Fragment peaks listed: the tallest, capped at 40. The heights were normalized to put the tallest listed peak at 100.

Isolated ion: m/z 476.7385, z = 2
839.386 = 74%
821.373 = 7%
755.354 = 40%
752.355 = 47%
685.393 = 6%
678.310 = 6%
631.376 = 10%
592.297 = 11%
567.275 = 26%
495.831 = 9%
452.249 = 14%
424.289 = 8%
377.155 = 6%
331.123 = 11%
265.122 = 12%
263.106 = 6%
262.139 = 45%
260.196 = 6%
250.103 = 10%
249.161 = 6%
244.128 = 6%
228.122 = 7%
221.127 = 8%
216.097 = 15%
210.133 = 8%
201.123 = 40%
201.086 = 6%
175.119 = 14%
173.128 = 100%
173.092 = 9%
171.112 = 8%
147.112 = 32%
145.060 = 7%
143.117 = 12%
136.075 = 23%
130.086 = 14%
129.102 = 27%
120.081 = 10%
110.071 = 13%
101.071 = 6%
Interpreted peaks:
ion	m/z
imm. Q	101.071
imm. F	120.081
y1-H2O	129.102
y1-NH3	130.086
int SG	145.060
y1	147.112
a2	173.128
b2	201.123
y4	452.249
y5	567.275
y6-NH3	678.310
y7	752.355
y8-H2O	821.373
y8	839.386
Possible identities:
#1 ISGQN[Deamidated]GTFK: 99%
Mods: deamidation on N5
Formula: C41H65N11O15
Theoretical neutral mass: 951.4662 Da
Share of listed intensity explained: 56%
Source protein: Serine/threonine-protein kinase VRK2 (VRK2, Q86Y07)
Taxon: Homo sapiens
Residues whose order the peaks leave open: G3-Q4, G6-F8

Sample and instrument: organism=Homo sapiens. The sample: extract: multidrug inhibitor bead kinase enrichment; method: 2 m monolithic silica-C18 column, Q Exactive. Enzymatic digestion was performed using trypsin. How were the ions fragmented? By HCD.